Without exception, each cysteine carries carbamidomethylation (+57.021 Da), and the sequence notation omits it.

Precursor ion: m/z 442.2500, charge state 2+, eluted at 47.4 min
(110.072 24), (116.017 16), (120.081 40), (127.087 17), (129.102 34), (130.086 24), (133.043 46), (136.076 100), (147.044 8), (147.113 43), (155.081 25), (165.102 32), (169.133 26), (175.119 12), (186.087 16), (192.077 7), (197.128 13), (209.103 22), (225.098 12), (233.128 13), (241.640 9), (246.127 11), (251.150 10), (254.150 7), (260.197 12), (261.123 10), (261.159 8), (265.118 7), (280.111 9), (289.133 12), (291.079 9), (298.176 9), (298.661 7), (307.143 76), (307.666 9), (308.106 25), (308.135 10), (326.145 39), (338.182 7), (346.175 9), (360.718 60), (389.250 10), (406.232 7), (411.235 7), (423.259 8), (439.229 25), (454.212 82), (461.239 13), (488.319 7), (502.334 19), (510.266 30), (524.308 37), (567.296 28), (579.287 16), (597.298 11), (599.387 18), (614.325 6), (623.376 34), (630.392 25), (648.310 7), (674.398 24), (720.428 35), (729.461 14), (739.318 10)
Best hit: YPVTYLK
Certainty: 99%
Could also be: -
Mods: none | Elemental formula: C44H66N8O11 | Calculated mass: 882.4851 Da | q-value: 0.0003 | Species: Phaffia rhodozyma | Observed mass: 882.485 Da | Order taken from the database: none
Peaks accounted for: 129.102 (y1-H2O), 130.086 (y1-NH3), 136.076 (immonium Y), 147.113 (y1), 233.128 (a2), 260.197 (y2), 261.123 (b2), 298.176 (int. PVT), 360.718 (y6(2+)), 406.232 (y3-NH3), 423.259 (y3), 461.239 (b4), 524.308 (y4), 623.376 (y5), 720.428 (y6)
Looks chimeric with: TSHLASCIFCK, 3+, precursor 441.88. Ions: 307.143 (y2), 326.145 (b3), 439.229 (b4), 454.212 (y3), 510.266 (b5), 567.296 (y4), 597.298 (b6)

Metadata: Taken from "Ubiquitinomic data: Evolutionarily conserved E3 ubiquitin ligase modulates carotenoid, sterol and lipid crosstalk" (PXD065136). Taxonomy: Phaffia rhodozyma. Recorded for this sample: strain: CBS 6938; material: cells; time: 12 h culture; extract: K-ε-GG ubiquitin remnant peptide enrichment. Digestion enzyme: trypsin. How were the spectra acquired? On Q Exactive HF-X, using HCD.